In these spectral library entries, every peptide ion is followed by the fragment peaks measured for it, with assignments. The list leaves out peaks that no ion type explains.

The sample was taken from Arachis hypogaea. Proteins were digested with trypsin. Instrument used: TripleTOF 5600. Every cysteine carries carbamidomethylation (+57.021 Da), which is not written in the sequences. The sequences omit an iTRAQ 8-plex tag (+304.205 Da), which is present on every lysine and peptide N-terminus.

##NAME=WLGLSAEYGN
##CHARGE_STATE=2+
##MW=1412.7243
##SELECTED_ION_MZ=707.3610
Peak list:
133.061, 29% y1
136.076, 100% immonium Y
173.057, 29% y2-NH3
190.081, 21% y2
288.119, 15% internal SAE
305.211, 26% tag ion
491.297, 50% b1
576.383, 13% a2
604.370, 30% b2
661.403, 41% b3
746.492, 17% a4
774.484, 11% b4
843.511, 17% b5-H2O
861.523, 16% b5
1061.585, 38% b7
1224.676, 21% b8
Probability correct: 0.99

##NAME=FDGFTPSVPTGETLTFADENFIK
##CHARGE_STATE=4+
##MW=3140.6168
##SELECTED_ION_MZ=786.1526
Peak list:
451.316, 100% y1
452.281, 13% b1
564.403, 44% y2
567.318, 11% b2
599.302, 8% internal PTGETL
624.317, 14% b3
711.463, 11% y3
771.408, 31% b4
825.513, 9% y4
854.430, 10% b5-H2O
872.437, 9% b5
1038.528, 14% b7-H2O
1069.586, 10% y6
1137.570, 14% b8-H2O
1287.671, 9% y8
Probability correct: 0.99